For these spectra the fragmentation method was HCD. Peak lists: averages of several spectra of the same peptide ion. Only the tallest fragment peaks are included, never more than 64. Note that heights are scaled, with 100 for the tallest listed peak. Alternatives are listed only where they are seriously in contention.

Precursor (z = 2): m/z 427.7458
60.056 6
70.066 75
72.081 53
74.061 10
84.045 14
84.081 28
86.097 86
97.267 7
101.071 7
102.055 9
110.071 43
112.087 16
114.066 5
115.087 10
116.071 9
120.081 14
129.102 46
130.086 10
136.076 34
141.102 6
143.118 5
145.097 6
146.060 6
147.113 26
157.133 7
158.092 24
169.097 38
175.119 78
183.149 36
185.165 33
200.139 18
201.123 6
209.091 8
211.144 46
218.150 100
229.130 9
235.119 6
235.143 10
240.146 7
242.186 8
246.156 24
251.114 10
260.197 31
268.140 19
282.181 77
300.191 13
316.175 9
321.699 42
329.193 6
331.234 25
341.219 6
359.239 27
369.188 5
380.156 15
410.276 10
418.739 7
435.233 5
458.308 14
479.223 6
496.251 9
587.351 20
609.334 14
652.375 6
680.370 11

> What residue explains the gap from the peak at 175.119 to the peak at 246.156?
Delta = 71.037; match: alanine (A) (residue mass 71.037).

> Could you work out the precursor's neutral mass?
Subtract 1.00728 from the m/z and multiply the result by 2: 853.477 Da.

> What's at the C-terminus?
The residue is arginine (R).

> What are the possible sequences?
Q(pyro)REVLAR
Match confidence: 0.99

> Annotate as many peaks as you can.
72.08 imm(V); 84.05 a1; 86.10 imm(L/I); 102.06 imm(E); 112.09 imm(R-NH3); 158.09 y1-NH3; 175.12 y1; 229.13 y2-NH3; 240.15 a2; 246.16 y2; 251.11 b2-NH3; 268.14 b2; 359.24 y3; 369.19 a3; 380.16 b3-NH3; 418.74 parent-H2O++; 458.31 y4; 479.22 b4-NH3; 496.25 b4; 587.35 y5; 609.33 b5; 652.38 a6; 680.37 b6

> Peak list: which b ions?
b2, b4, b5 and b6.

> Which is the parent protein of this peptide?
RNA polymerase sigma factor RpoS (rpoS, P13445), residues 270 to 276.